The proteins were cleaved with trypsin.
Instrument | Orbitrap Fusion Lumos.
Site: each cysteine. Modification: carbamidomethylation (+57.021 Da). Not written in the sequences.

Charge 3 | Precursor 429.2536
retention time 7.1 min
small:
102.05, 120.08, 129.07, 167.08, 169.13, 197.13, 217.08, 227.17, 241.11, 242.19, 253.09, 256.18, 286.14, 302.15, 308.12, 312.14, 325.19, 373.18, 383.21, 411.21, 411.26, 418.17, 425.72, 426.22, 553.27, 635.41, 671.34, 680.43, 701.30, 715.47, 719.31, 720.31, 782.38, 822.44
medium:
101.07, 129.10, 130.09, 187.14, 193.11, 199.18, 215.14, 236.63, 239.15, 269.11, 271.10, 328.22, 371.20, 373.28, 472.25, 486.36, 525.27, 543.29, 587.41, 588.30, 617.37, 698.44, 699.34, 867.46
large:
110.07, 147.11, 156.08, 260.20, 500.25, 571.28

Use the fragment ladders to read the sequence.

Converting the precursor at m/z 429.2536 (3+) to neutral mass gives 1284.739 Da.

With water plus a proton (19.018) as the starting point, the y ladder from the C-terminus reads:
y1 147.11: +128.09 = K
y2 260.20: +113.09 = L/I
y3 373.28: +113.08 = L/I
y4 486.36: +113.08 = L/I
y5 587.41: +101.05 = T
y6 715.47: +128.06 = Q
Delta mass, final y ion to intact peptide (MH+): 570.28 = a gap of unknown composition

The b series goes from the N-terminus, and its starting value is a proton (1.007):
b2 256.18: +255.17 = perhaps R + V (order unknown)
b3 371.20: +115.02 = D
b4 500.25: +129.05 = E
b5 571.28: +71.03 = A
b6 699.34: +128.06 = Q

What the steps support is (255.17 Da)DEAQTLLLK; they leave the rest open. Leu and Ile weigh the same, so both are written L.

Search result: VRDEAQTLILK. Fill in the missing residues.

255.17: VR, 255.170 by calculation
The peptide's calculated mass is 1284.740 Da.

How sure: very strong
Ions assigned:
ion	m/z
y1	147.11
y2	260.20
y3	373.28
y3++	187.14
y4	486.36
y5	587.41
y6	715.47
b2	256.18
b3	371.20
b4	500.25
b5	571.28
b5++	286.14
b6	699.34
y1-H2O	129.10
y1-NH3	130.09
y2-H2O	242.19
y6-NH3	698.44
b2-NH3	239.15
b2-NH3++	120.08
b5-H2O	553.27
b7-H2O	782.38
a4	472.25
a5	543.29
a6	671.34
internal TL-H2O	197.13
internal LI-CO	199.18
internal TL	215.14
internal LI	227.17
internal TLI	328.22
imm(Q)	101.07
imm(E)	102.05